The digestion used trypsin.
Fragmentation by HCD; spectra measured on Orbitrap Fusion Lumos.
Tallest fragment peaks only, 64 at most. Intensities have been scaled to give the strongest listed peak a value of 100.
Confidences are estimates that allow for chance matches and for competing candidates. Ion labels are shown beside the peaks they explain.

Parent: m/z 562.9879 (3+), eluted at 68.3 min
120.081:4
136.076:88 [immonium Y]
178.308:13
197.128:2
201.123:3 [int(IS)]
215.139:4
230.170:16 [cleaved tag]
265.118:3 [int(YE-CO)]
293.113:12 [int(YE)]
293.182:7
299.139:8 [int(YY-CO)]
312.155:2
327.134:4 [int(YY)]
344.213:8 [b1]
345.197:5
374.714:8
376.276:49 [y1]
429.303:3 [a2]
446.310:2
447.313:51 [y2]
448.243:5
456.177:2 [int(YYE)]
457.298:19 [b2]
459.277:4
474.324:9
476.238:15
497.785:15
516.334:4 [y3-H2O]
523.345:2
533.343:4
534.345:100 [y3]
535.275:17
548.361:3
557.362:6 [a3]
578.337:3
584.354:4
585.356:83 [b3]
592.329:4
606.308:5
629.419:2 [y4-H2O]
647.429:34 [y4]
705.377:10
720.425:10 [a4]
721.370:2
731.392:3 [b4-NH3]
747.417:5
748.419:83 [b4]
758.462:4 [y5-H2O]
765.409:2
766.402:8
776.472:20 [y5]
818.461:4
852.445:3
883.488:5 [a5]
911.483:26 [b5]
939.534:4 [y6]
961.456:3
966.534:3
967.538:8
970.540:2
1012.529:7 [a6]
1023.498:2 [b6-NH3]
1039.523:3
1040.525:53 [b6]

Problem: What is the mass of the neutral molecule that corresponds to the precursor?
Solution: In daltons, 1685.942, from (m/z − 1.00728) × 3.

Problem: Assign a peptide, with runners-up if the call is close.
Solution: (+229.16)-NLQYYEISAK(+229.16) (0.99)

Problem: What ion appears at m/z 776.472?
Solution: The ion at m/z 776.472 is y5, corresponding to the last 5 residues (EISAK), charge 1+.

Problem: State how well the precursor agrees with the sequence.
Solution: Calculated m/z: 562.9871; error: +1.5 ppm.